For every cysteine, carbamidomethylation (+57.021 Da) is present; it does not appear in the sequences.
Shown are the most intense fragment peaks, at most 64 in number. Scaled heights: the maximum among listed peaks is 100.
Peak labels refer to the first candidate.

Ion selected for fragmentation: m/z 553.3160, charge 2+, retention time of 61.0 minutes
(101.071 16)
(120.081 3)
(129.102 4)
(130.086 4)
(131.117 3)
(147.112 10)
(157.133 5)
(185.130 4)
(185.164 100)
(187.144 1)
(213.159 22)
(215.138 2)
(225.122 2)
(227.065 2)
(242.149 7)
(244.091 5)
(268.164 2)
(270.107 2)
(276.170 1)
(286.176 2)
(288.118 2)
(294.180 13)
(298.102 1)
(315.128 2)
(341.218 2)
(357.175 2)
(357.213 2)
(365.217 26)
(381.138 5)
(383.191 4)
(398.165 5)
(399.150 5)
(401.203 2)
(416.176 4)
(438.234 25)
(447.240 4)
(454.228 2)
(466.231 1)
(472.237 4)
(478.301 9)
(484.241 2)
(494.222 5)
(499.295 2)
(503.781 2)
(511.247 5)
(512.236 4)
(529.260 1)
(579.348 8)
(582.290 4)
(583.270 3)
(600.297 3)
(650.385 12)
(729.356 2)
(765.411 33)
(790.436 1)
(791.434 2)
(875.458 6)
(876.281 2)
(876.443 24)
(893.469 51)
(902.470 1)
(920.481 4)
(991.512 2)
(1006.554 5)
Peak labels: y1 at 147.112, y2 at 294.180, y3 at 365.217, y4 at 478.301, y5 at 579.348, y6 at 650.385, y7 at 765.411, y8 at 893.469, y8 2+ at 447.240, y9 at 1006.554, y9 2+ at 503.781, b2 at 213.159, b3 at 341.218, y1-H2O at 129.102, y1-NH3 at 130.086, y2-H2O at 276.170, y8-H2O at 875.458, y8-NH3 at 876.443, b4-H2O at 438.234, a2 at 185.164, int. TI-CO at 187.144, int. TI at 215.138, int. IQ at 242.149, int. QD at 244.091, int. ATI-H2O at 268.164, int. DAT-H2O at 270.107, int. ATI at 286.176, int. DAT at 288.118, int. QDA at 315.128, int. IQD at 357.175, int. ATIA at 357.213, int. DATI at 401.203, int. QDAT at 416.176, imm(Q) at 101.071, imm(F) at 120.081
Match: VIQDATIAFK [secure]
Modified residues: none | Precursor error: -0.4 ppm | Cleavages seen: 9 of 9 | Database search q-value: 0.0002 | Protein's organism: Marchantia polymorpha | Observed mass: 1104.617 Da | Order taken from the database: none

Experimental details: The sample originates from Marchantia polymorpha. Sample details: run type: fraction series; material: thallus with rhizoids; pooled conditions: Tak-1, Tak-2, Mpfer-1, Mpmri-1; extract: strong cation exchange fractionation; fraction: SCX fraction 5. Enzyme used for proteolysis: trypsin. The measurements used Q Exactive Plus as the mass spectrometer and HCD for fragmentation.